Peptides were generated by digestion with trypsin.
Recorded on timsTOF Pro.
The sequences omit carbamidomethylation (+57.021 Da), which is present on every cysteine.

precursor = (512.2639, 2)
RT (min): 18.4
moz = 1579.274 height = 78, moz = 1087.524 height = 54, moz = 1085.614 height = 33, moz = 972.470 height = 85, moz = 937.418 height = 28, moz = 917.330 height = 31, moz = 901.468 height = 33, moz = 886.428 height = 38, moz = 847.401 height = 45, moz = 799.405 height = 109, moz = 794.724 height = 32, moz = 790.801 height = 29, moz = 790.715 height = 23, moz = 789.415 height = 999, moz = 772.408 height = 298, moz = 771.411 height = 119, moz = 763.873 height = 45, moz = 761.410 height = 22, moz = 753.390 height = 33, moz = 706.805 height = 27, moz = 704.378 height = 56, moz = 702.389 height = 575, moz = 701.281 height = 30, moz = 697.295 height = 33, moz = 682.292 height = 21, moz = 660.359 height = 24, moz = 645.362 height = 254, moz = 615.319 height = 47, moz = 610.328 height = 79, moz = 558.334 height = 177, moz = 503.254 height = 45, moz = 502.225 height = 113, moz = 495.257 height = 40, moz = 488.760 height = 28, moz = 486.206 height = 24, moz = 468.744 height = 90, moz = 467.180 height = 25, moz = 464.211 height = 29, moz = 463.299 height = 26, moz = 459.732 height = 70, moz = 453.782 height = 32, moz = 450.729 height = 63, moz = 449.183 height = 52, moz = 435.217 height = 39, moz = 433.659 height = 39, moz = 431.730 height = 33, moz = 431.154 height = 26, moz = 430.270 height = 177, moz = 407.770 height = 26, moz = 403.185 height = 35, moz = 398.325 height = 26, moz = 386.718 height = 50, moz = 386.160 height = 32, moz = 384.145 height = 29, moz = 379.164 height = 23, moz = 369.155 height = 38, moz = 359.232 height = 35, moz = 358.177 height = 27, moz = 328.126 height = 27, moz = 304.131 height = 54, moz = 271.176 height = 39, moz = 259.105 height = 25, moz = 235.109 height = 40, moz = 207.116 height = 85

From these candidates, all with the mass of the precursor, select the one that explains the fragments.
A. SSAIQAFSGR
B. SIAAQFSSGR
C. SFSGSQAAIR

The peptide is SFSGSQAAIR (C). b and y ions that find a matching peak: 1 for A, 1 for B and 8 for C.

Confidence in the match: 0.99
Interpreted peaks: 359.23 y3; 430.27 y4; 558.33 y5; 645.36 y6; 702.39 y7; 789.42 y8; 468.74 y9++; 235.11 b2; 379.16 b4; 271.18 y2-NH3; 771.41 y8-H2O; 772.41 y8-NH3; 459.73 y9-H2O++; 304.13 b3-H2O; 207.12 a2; 503.25 precursor-H2O++